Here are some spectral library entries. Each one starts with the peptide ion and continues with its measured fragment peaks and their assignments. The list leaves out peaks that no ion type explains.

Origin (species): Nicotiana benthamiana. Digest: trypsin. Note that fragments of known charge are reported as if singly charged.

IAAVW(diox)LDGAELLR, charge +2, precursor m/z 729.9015
143.118 ... 22 "internal AV-CO"
157.134 ... 13 "a2"
159.092 ... 2 "imm. W"
171.113 ... 11 "internal AV"
175.119 ... 12 "y1"
185.128 ... 54 "b2"
242.150 ... 9 "internal AAV"
256.165 ... 82 "b3"
288.203 ... 4 "y2"
318.145 ... 7 "internal VW(diox)"
327.239 ... 27 "a4"
332.160 ... 8 "internal W(diox)L"
355.234 ... 13 "b4"
389.182 ... 3 "internal AVW(diox)"
401.287 ... 7 "y3"
460.220 ... 2 "internal AAVW(diox)"
530.330 ... 6 "y4"
573.303 ... 4 "b5"
601.367 ... 3 "y5"
658.388 ... 42 "y6"
773.415 ... 52 "y7"
886.499 ... 100 "y8"
1086.557 ... 22 "y9-H2O"
1104.568 ... 79 "y9"
1185.625 ... 2 "y10-H2O"
1203.636 ... 14 "y10"
1256.662 ... 2 "y11-H2O"
1274.674 ... 13 "y11"
1345.710 ... 3 "y12"
Confidence: 85%